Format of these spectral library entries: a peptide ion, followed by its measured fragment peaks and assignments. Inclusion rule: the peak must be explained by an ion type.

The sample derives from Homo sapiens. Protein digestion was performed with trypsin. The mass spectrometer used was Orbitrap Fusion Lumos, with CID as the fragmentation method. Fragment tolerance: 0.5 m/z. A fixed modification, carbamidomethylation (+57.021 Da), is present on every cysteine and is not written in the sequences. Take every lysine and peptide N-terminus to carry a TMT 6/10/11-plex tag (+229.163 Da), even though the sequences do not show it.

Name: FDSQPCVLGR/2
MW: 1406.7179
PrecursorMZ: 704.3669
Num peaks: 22
328.28 3 y3-NH3+
345.20 4 y3+
349.22 5 a1+
377.24 11 b1+
492.30 84 b2+
579.37 14 b3+
679.44 16 a4+
683.43 7 y6-H2O+
684.41 9 y6-NH3+
689.39 9 b4-H2O+
695.67 39 precursor-H2O++
707.41 10 b4+
829.49 8 y7+
916.56 100 y8+
917.63 6 y8+ isotope
964.52 11 b6+
1031.55 27 y9+
1032.60 7 y9+ isotope
1035.58 4 a7+
1063.57 19 b7+
1176.71 11 b8+
1233.64 13 b9+
Assignment confidence: almost certain

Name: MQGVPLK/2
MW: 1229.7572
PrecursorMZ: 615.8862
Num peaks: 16
333.24 6 a1+
361.24 16 b1+
376.32 20 y1+
461.29 3 a2+
489.35 18 b2+ or y2+
546.32 28 b3+
568.49 1 y3-H2O+
586.50 100 y3+
645.43 66 b4+
685.50 5 y4+
742.57 18 y5+
852.60 2 y6-H2O+
853.58 10 y6-NH3+
855.56 8 b6+
870.62 12 y6+
871.61 1 y6+ isotope
Assignment confidence: almost certain

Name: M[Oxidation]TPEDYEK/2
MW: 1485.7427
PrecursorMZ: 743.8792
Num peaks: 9
376.42 19 y1+
478.33 12 b2+
668.56 100 y3+
734.94 20 precursor-H2O++
783.51 10 y4+
819.47 50 b5+
1009.57 49 y6+
1110.59 20 y7+
1111.55 13 b7+
Assignment confidence: almost certain